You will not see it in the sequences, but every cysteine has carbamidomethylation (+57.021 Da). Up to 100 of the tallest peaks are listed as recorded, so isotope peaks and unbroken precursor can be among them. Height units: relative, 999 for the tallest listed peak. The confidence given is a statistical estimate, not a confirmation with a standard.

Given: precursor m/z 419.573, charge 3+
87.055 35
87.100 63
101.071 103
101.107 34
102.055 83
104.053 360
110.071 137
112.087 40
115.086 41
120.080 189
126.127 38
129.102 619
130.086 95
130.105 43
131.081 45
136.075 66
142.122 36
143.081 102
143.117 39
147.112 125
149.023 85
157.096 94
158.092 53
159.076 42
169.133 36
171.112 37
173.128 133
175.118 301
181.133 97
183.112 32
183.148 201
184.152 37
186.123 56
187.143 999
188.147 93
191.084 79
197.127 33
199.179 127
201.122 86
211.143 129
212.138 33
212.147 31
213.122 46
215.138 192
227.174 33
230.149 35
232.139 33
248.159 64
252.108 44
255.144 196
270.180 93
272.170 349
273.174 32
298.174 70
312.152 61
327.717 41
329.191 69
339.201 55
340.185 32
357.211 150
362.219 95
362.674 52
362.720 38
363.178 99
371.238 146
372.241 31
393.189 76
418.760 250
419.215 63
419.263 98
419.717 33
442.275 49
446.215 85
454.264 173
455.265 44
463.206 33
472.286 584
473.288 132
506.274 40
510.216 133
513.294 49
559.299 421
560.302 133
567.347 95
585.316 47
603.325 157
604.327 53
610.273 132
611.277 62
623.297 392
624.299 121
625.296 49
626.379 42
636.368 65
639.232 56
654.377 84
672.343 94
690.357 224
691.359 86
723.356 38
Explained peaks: 175.118 y1; 272.170 y2; 371.238 y3; 186.123 y3++; 472.286 y4; 603.325 y5; 690.357 y6; 357.211 b3; 454.264 b4; 567.347 b5; 654.377 b6; 158.092 y1-NH3; 255.144 y2-NH3; 585.316 y5-H2O; 672.343 y6-H2O; 211.143 b2-NH3; 339.201 b3-H2O; 340.185 b3-NH3; 636.368 b6-H2O; 101.107 a1; 626.379 a6; 298.174 internal PIS; 102.055 imm(E); 104.053 imm(M); 112.087 imm(R-NH3); 212.147 b2-NH3 isotope; 273.174 y2 isotope; 372.241 y3 isotope; 455.265 b4 isotope; 473.288 y4 isotope; 604.327 y5 isotope; 691.359 y6 isotope
Candidate peptides:
* KVEPISMTVPR 99%
Elemental formula: C55H97N15O16S; Monoisotopic mass: 1255.6958 Da; Explained intensity: 35%; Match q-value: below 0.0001; Taxon: Sparus aurata; Neutral mass: 1255.697 Da

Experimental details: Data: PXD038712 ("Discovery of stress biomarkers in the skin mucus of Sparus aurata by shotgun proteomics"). Source species: Sparus aurata. Gilthead seabream were exposed to mild and more intense levels of different stressors (overcrowding, repeated net-handling, hypoxia) in triplicate tanks, with four fish per tank sampled. Skin mucus proteomes were profiled by shotgun proteomics to find minimally invasive stress biomarkers and stress-related pathway changes. Sample details: material: skin mucus; treatment: hypoxia. Digested with trypsin. Acquisition was done on Q Exactive.